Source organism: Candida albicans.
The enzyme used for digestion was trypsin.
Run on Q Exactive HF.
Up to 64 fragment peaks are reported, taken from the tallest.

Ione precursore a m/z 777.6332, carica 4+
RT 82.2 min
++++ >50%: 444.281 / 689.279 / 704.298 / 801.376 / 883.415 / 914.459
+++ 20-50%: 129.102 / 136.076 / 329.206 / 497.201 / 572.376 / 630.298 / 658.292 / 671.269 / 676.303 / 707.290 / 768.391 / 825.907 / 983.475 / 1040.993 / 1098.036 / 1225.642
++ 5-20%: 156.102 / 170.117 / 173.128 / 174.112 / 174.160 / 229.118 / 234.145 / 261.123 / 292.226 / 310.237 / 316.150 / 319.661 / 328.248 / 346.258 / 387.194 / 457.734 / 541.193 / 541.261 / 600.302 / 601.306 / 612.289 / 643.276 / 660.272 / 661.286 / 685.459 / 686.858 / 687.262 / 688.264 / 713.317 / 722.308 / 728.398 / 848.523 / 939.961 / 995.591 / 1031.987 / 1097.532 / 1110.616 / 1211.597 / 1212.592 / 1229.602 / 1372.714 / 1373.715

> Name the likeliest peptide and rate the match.
ADKPEPYLLDSIDDYFDDFYLKPLSK (prob. 99%)

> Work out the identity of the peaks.
234.15 [y2 +SK], 444.28 [y4 +PL], 572.38 [y5 +K], 685.46 [y6 +L], 848.52 [y7 +Y], 995.59 [y8 +F], 1110.62 [y9 +D], 1225.64 [y10 +D], 1372.71 [y11 +F], 686.86 [y11 2+], 768.39 [y12 2+ +Y], 825.91 [y13 2+ +D], 883.42 [y14 2+ +D], 939.96 [y15 2+ +I], 983.48 [y16 2+ +S], 1040.99 [y17 2+ +D], 1097.53 [y18 2+ +L], 541.26 [b5], 319.66 [b6 2+ +P], 801.38 [b7 +Y], 914.46 [b8 +L], 457.73 [b8 2+], 1229.60 [b11 +LDS], 129.10 [y1-H2O], 1031.99 [y17-H2O 2+], 1211.60 [b11-H2O], 229.12 [int(LD)], 261.12 [int(PY)], 316.15 [int(LDS)], 541.19 [int(DDYF)], 600.30 [int(PEPYL)], 136.08 [imm. Y], 1098.04 [y18 2+ 13C], 1212.59 [b11-H2O 13C], 1373.72 [y11 13C]

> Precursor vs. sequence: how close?
The expected m/z is 777.6339, making the error -0.8 ppm.

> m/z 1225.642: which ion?
The annotation at m/z 1225.642 is y10, which stands for the last 10 residues (DDFYLKPLSK), charge 1+.

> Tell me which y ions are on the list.
y2, y4, y5, y6, y7, y8, y9, y10, y11, y12, y13, y14, y15, y16, y17 and y18.